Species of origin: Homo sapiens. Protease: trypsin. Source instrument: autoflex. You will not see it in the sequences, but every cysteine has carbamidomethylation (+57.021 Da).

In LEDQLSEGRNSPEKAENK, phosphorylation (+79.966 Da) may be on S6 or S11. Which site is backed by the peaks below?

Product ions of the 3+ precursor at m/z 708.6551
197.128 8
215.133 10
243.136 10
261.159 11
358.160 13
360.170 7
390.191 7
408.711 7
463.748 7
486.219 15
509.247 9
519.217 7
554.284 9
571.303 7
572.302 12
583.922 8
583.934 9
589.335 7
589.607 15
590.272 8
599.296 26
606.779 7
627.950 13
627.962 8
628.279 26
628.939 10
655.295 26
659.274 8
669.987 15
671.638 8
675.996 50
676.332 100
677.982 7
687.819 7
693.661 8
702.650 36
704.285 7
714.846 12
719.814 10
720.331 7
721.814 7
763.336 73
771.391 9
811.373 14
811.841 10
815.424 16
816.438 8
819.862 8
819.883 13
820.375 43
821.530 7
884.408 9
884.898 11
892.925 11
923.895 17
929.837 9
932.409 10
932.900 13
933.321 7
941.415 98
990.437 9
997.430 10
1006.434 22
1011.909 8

Assigned site S11: LEDQLSEGRNS(ph)PEKAENK. For y11^2 at 655.295 and y12^2 at 719.814, S11 gives a match and placement on S6 gives none.

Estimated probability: 99%
Assignments: p-H3PO4^3 M+1 676.332 | y16^2 941.415 | y13^2 763.336 | p-H3PO4^3 675.996 | p-H2O^3 702.650 | y16^3 M+1 628.279 | b5 599.296 | y11^2 655.295 | b16-NH3^2 923.895 | y7 815.424 | y15^3 589.607 | b4 486.219 | y14-NH3^2 811.373 | y16-NH3^2 932.900 | y16^3 627.950 | y14^2 819.883 | b3 358.160 | y5-NH3 572.302 | y2 261.159 | b2 243.136 | y12^2 719.814 | b16^2 932.409 | y17-NH3^2 997.430 | y3 390.191 | y5 589.335